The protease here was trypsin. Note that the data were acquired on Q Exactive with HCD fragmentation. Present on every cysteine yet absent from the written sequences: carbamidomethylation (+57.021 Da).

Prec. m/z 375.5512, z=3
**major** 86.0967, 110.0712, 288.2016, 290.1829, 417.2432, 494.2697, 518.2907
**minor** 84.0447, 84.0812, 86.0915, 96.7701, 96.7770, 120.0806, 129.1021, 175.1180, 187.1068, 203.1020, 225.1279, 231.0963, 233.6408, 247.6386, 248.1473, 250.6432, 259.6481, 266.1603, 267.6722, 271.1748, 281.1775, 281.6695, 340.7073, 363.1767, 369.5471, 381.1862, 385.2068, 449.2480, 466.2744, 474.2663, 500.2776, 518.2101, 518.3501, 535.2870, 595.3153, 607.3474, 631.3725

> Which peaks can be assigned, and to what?
175.1180 [y1], 288.2016 [y2], 417.2432 [y3], 518.2907 [y4], 259.6481 [y4++], 631.3725 [y5], 266.1603 [b2], 381.1862 [b3], 494.2697 [b4], 247.6386 [b4++], 607.3474 [b5], 271.1748 [y2-NH3], 500.2776 [y4-H2O], 250.6432 [y4-H2O++], 248.1473 [b2-H2O], 363.1767 [b3-H2O], 466.2744 [a4], 369.5471 [parent-H2O+++], 203.1020 [int(TE-CO)], 231.0963 [int(TE)], 84.0447 [E-H2O immonium], 84.0812 [K-NH3 immonium], 86.0967 [L/I immonium], 110.0712 [H immonium]

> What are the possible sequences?
HKDLITEIR
P(correct): 0.99

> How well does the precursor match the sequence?
The mass error is -2.8 ppm, as the calculated m/z is 375.5523.